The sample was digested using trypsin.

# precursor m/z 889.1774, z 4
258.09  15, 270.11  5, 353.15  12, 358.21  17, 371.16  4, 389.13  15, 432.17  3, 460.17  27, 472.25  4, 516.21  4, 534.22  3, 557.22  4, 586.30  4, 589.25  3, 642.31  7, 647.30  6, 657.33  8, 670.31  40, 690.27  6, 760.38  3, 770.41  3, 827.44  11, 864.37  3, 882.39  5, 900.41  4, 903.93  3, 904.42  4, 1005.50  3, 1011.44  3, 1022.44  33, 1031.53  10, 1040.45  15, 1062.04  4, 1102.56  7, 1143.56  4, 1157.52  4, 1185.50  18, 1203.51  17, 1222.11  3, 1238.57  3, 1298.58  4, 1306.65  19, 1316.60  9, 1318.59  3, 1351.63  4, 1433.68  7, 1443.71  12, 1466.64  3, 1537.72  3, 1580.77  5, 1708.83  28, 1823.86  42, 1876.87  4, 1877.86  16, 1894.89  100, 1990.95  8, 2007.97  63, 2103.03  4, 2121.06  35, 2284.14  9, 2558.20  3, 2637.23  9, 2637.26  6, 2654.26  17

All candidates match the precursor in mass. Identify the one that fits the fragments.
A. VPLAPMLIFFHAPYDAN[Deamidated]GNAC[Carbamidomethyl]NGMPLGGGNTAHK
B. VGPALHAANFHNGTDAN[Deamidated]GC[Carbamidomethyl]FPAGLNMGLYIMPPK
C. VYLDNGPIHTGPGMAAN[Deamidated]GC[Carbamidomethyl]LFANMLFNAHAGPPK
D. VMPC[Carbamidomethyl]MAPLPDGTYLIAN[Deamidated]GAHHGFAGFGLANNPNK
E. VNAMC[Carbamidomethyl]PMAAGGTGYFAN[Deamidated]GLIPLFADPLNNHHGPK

The answer is D, VMPC[Carbamidomethyl]MAPLPDGTYLIAN[Deamidated]GAHHGFAGFGLANNPNK.

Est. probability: 0.98
Labelled peaks:
- 258.09: internal PC[Carbamidomethyl]
- 270.11: internal PDG
- 358.21: y3
- 371.16: internal PDGT
- 389.13: internal MPC[Carbamidomethyl]
- 460.17: internal PC[Carbamidomethyl]MA
- 472.25: y4
- 534.22: internal PDGTY
- 557.22: internal PC[Carbamidomethyl]MAP
- 586.30: y5
- 647.30: internal PDGTYL
- 657.33: y6
- 670.31: internal PC[Carbamidomethyl]MAPL
- 690.27: b6
- 770.41: y7
- 827.44: y8
- 900.41: b8
- 1031.53: y10
- 1102.56: y11
- 1306.65: y13
- 1443.71: y14
- 1580.77: y15
- 1708.83: y17
- 1823.86: y18
- 1877.86: y19-NH3
- 1894.89: y19
- 1990.95: y20-NH3
- 2007.97: y20
- 2121.06: y21
- 2284.14: y22
- 2637.26: y26-NH3
- 2654.26: y26